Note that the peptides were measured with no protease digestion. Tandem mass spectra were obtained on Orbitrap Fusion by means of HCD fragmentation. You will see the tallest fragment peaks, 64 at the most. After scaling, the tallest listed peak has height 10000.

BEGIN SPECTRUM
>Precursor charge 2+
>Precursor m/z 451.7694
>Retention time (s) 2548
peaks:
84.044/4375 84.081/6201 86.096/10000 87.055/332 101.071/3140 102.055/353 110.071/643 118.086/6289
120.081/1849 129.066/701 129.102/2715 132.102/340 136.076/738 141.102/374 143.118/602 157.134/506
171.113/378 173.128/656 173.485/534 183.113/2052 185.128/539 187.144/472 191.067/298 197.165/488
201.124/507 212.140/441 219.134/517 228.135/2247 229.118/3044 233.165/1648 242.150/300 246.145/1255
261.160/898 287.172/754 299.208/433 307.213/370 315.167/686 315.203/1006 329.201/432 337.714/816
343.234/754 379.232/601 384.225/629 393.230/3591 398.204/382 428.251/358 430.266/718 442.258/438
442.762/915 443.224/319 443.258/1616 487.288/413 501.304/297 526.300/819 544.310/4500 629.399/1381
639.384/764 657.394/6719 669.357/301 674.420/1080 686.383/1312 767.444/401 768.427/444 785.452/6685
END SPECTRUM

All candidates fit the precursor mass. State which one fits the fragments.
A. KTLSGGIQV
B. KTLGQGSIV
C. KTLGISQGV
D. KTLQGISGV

Candidate A.

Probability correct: 0.99
Fragment matches: 118.09 = y1; 246.15 = y2; 343.23 = b3; 430.27 = b4; 487.29 = b5; 544.31 = b6; 657.39 = b7; 329.20 = b7^2+; 785.45 = b8; 393.23 = b8^2+; 228.14 = y2-H2O; 229.12 = y2-NH3; 212.14 = b2-H2O; 526.30 = b6-H2O; 639.38 = b7-H2O; 767.44 = b8-H2O; 768.43 = b8-NH3; 384.23 = b8-H2O^2+; 629.40 = a7; 442.76 = prec-H2O^2+; 443.26 = prec-NH3^2+; 143.12 = int GI-CO; 171.11 = int GI; 173.13 = int LS-CO; 183.11 = int LS-H2O; 201.12 = int LS; 242.15 = int IQ; 315.17 = int LSGG; 84.04 = imm. Q-NH3; 84.08 = imm. K-NH3; 86.10 = imm. L/I; 101.07 = imm. Q